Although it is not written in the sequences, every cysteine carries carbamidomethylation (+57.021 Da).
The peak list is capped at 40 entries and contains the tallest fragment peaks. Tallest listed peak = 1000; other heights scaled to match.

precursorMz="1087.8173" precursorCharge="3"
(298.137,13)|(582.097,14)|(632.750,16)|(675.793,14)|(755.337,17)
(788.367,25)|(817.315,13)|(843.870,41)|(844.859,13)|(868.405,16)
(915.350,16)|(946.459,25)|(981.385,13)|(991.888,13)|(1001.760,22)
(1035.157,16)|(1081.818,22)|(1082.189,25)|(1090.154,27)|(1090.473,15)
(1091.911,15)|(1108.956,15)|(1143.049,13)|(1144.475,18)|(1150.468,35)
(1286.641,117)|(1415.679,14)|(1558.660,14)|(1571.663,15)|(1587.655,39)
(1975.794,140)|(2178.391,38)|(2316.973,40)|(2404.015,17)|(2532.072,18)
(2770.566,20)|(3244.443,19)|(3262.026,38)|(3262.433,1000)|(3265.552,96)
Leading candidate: FPGEHWISNCQACVCEPGSVSVQCEPVK (weak, 60%)
Identified fragments:
(298.137,13) = unassigned|(582.097,14) = unassigned|(632.750,16) = unassigned|(675.793,14) = unassigned|(755.337,17) = unassigned
(788.367,25) = y14^2|(817.315,13) = unassigned|(843.870,41) = b14^2|(844.859,13) = unassigned|(868.405,16) = unassigned
(915.350,16) = b15-17^2|(946.459,25) = y8|(981.385,13) = unassigned|(991.888,13) = unassigned|(1001.760,22) = unassigned
(1035.157,16) = unassigned|(1081.818,22) = precursor-18^3|(1082.189,25) = unassigned|(1090.154,27) = unassigned|(1090.473,15) = unassigned
(1091.911,15) = unassigned|(1108.956,15) = b19^2|(1143.049,13) = unassigned|(1144.475,18) = unassigned|(1150.468,35) = unassigned
(1286.641,117) = y12|(1415.679,14) = y13|(1558.660,14) = y14-17|(1571.663,15) = unassigned|(1587.655,39) = b13
(1975.794,140) = b16|(2178.391,38) = unassigned|(2316.973,40) = unassigned|(2404.015,17) = unassigned|(2532.072,18) = unassigned
(2770.566,20) = unassigned|(3244.443,19) = unassigned|(3262.026,38) = unassigned|(3262.433,1000) = unassigned|(3265.552,96) = unassigned

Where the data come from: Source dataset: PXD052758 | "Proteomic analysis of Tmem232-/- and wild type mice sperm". Organism: Mus musculus. Sample conditions: material: sperm from caudal epididymis; time: 8 weeks old; multiplexed genotypes: Tmem232 knockout and wild type. Digest: trypsin. Acquired on timsTOF Pro. Multiply charged fragments may be listed at their singly charged m/z, since the data were charge-deconvoluted.